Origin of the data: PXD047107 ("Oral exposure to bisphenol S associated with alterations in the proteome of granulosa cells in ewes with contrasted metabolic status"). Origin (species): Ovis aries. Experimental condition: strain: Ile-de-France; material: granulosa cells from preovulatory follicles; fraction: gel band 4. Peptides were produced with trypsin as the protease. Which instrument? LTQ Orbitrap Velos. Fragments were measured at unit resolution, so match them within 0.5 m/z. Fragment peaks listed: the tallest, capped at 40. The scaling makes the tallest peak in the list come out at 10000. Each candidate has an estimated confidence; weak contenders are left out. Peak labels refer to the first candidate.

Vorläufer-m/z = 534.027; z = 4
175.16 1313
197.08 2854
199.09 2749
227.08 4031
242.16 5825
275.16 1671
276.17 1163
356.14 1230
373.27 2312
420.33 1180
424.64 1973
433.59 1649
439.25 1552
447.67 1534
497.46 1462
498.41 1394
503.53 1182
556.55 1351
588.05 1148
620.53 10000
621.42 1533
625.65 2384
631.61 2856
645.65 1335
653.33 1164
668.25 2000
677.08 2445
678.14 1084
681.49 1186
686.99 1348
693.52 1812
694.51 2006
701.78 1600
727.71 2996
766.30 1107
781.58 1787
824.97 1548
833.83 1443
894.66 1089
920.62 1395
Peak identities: 620.53 [y10^2] | 242.16 [b2] | 727.71 [y12^2] | 631.61 [y16^3] | 677.08 [y11^2] | 781.58 [b7] | 275.16 [y2] | 447.67 [b8^2] | 833.83 [y14^2] | 356.14 [y9^3] | 894.66 [b8]
ID: LKPEPDTLC[Propionamide]AEFKADEKK (confidence 80%); something else (confidence 20%)
Precursor neutral mass: 2132.079 Da